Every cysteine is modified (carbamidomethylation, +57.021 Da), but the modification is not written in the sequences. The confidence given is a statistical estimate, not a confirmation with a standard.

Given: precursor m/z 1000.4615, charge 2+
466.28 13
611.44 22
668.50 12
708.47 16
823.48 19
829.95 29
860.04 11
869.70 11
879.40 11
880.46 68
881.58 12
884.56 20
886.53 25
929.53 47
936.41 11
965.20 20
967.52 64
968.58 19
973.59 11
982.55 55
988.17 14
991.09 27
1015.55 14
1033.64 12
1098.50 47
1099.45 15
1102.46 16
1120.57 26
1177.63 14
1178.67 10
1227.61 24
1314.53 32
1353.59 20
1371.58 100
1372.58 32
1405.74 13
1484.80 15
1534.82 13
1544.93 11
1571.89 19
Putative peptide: DILSSIGSEMSGDLEDGFK
Confidence: secure
Not ruled out: -
Molecular formula: C84H134N20O34S
Theoretical neutral mass: 1998.9092 Da
Precursor error: -0.4 ppm
Share of listed intensity explained: 75%
Bonds covered: 14 of 18
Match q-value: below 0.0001
Neutral mass: 1998.908 Da
Stretches of unproven order: D1-I2, D16-K19
Assignments: y13 at 1371.58, y8 at 880.46, y9 at 967.52, y10 at 1098.50, y12 at 1314.53, y13 13C at 1372.58, y16(2+) at 829.95, b11 at 1120.57, y17(2+) at 886.53, y11 at 1227.61, b6-H2O at 611.44, y13-H2O at 1353.59, b9-H2O at 884.56, y7 at 823.48, y9 13C at 968.58, y15 at 1571.89, y6 at 708.47, y14 at 1484.80, y10 13C at 1099.45, b10-H2O at 1015.55, b12 at 1177.63, b14 at 1405.74, y4 at 466.28, b15 at 1534.82, b7-H2O at 668.50, b10 at 1033.64, y8 13C at 881.58, b12 13C at 1178.67

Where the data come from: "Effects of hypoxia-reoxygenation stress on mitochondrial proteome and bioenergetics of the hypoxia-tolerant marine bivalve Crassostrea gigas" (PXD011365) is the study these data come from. This one is from Magallana gigas. The proteins underwent trypsin digestion. Fragment ions were generated by CID. Expect fragment mass errors of up to 0.5 m/z.